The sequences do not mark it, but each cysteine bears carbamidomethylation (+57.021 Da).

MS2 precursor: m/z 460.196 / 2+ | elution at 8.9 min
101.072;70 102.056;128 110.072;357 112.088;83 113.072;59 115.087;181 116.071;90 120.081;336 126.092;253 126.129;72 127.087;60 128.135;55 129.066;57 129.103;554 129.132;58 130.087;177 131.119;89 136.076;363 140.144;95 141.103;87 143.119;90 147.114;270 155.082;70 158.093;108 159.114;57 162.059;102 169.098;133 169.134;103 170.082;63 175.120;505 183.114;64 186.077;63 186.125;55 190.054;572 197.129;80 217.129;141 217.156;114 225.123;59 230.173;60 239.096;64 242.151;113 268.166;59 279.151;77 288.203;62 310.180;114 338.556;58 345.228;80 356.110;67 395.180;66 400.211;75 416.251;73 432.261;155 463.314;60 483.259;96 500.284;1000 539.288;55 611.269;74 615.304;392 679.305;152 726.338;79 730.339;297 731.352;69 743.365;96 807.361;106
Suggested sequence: (ac)-M(ox)DDPVER
Est. probability: 0.99
Modifications: acetylation on the N-terminus and oxidation on M1
Molecular formula: C36H58N10O16S
Calculated monoisotopic mass: 918.3753 Da
Explained intensity: 36%
Cleavages seen: 4 of 6
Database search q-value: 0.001
Precursor neutral mass: 918.377 Da
Residues the ladder does not order: P4-E6
Peak assignments:
- 175.120: y1 +R
- 500.284: y4 +PVE
- 615.304: y5 +D
- 730.339: y6 +D
- 190.054: b1 +(ac)-M(ox)
- 158.093: y1-NH3
- 483.259: y4-NH3
- 356.110: b3-CH4SO
- 162.059: a1
- 102.056: E immonium
- 112.088: R-NH3 immonium
- 731.352: y6 isotope

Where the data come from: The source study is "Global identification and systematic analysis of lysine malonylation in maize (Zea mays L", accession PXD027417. This sample is of Zea mays origin. The sample: strain: Qingnong-11; material: young leaves; time: four-leaf stage; setting: greenhouse, 25 °C; extract: anti-malonyllysine antibody enrichment of tryptic peptides. Cleaved with trypsin. Fragmentation was carried out by HCD, with Q Exactive Plus as the instrument.